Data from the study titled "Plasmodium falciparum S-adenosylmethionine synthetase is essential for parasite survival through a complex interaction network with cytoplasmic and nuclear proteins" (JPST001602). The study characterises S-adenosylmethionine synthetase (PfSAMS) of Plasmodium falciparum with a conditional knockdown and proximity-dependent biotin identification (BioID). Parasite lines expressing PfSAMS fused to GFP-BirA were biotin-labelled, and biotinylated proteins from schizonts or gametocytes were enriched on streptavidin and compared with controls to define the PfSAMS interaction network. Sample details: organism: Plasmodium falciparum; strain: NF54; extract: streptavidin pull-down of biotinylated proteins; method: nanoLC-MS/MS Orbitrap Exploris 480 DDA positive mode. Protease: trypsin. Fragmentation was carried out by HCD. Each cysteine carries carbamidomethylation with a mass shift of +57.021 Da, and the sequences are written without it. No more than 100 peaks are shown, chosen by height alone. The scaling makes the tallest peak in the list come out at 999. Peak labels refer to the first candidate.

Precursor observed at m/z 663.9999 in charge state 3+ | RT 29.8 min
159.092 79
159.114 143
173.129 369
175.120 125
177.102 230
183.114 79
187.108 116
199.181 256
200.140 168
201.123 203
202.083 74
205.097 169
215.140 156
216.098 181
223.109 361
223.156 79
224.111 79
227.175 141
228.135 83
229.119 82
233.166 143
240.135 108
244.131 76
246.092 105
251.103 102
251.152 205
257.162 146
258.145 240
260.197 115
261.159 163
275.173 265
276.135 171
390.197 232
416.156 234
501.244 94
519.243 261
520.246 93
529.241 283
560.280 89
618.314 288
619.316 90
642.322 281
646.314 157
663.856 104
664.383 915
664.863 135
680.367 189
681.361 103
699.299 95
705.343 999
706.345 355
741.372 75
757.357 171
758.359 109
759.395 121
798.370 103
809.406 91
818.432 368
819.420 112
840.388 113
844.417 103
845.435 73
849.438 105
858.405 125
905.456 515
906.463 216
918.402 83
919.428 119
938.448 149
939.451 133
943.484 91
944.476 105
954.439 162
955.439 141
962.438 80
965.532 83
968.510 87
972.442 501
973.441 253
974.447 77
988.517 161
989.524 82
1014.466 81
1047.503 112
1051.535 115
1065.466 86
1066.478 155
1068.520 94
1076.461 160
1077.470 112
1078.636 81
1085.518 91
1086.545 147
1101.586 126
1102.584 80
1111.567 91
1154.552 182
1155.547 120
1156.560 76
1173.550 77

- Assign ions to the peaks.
  y2 = 275.173, y3 = 390.197, y4 = 519.243, y5 = 618.314, y6 = 705.343, y7 = 818.432, y8 = 905.456, b3 = 416.156, b4 = 529.241, b5 = 642.322, b6 = 757.357, b7 = 858.405, b8 = 972.442, b9 = 1085.518, y2-18 = 257.162, y2-17 = 258.145, b7-18 = 840.388, b8-18 = 954.439, b9-17 = 1068.520, b10-18 = 1154.552, a2 = 251.103, a4 = 501.244, y4 iso1 = 520.246, y5 iso1 = 619.316, y6 iso1 = 706.345, b6 iso1 = 758.359, y8 iso1 = 906.463, b8-18 iso1 = 955.439, b8 iso1 = 973.441, b8 iso2 = 974.447, b10-18 iso1 = 1155.547, b10-18 iso2 = 1156.560

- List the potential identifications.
  YDHLIDTNLSISVEDQK (very high, 99%)